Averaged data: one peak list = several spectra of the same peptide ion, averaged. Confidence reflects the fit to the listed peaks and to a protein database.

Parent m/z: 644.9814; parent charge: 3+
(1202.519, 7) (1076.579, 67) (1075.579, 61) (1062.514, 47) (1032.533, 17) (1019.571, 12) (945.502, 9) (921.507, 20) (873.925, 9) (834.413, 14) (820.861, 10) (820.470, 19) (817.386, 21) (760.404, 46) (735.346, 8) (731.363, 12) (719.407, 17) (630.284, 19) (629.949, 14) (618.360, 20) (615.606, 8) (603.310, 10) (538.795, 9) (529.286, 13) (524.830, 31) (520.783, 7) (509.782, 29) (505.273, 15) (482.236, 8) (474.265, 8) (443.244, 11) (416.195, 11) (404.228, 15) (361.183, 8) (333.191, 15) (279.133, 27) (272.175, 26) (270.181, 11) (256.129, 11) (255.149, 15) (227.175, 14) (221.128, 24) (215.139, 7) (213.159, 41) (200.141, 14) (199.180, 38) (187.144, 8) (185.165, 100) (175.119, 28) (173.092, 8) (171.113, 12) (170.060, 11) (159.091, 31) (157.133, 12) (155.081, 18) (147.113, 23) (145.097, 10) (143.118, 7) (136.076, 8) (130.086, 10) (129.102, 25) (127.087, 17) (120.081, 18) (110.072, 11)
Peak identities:
175.119 → y1
361.183 → y3
474.265 → y4
603.310 → y5
731.363 → y6
945.502 → y8
1032.533 → y9
817.386 → y14++
873.925 → y15++
272.175 → a2
159.091 → imm W
Rank 1: WLDEDNKSTLQELADR - 90%
PTMs: none
Molecular formula: C82H129N23O31
Calculated mass: 1931.9225 Da
Matched intensity: 15%
Protein: RNA polymerase sigma factor RpoH (rpoH, P0AGB3)
Protein positions: 244-259
Protein's organism: Escherichia coli

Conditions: Species of origin: Escherichia coli. Fragmentation = HCD.